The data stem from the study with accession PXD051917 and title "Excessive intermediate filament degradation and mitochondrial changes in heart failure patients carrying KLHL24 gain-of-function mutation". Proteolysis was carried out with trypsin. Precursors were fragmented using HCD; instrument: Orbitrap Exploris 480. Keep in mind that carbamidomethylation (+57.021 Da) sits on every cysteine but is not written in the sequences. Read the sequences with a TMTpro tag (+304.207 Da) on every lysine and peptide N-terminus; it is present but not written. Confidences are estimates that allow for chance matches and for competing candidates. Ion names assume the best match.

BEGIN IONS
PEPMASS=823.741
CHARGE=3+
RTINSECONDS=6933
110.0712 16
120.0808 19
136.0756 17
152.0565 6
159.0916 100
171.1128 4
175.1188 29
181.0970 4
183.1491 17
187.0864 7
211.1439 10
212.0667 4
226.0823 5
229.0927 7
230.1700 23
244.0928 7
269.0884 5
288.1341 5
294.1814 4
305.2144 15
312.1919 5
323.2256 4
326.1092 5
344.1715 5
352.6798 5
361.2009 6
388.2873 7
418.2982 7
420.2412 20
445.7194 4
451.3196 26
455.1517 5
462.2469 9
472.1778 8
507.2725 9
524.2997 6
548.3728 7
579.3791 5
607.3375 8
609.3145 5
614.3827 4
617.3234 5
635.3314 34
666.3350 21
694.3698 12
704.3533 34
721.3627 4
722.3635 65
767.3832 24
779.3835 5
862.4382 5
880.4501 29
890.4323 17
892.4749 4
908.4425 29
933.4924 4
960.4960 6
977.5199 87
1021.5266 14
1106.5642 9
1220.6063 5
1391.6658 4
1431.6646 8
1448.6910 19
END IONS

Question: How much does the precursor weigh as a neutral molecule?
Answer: Result 2468.201 Da; calc: (m/z − 1.00728) × 3.

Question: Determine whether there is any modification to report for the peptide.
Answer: Negative.

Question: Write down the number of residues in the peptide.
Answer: 19 residues in total.

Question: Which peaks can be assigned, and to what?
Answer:
- imm(W), 159.0916
- y8, 977.5199
- b4, 722.3635
- b3, 635.3314
- b4-18, 704.3533
- b5, 908.4425
- y1, 175.1188
- a5, 880.4501
- y6, 767.3832
- y5, 666.3350
- b1, 420.2412
- imm(F), 120.0808
- y13, 1448.6910
- int. PL-28, 183.1491
- b5-18, 890.4323
- cleaved tag, 305.2144
- b6, 1021.5266
- a4, 694.3698
- int. PL, 211.1439
- y9, 1106.5642
- b2, 507.2725
- y3, 462.2469
- a3, 607.3375
- y13-17, 1431.6646
- int. NE, 244.0928
- int. NN, 229.0927
- y2, 361.2009
- y8-17, 960.4960
- y10, 1220.6063
- int. PLT, 312.1919
- int. TW, 288.1341
- int. NE-18, 226.0823
- y2-17, 344.1715
- b3-18, 617.3234
- y4, 609.3145
- int. IG, 171.1128
- int. PLT-18, 294.1814
- y12, 1391.6658

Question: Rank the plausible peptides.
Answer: DSQSWIGGNNEPLTGFTWR, probability 0.99

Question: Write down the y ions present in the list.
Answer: y1, y2, y3, y4, y5, y6, y8, y9, y10, y12 and y13.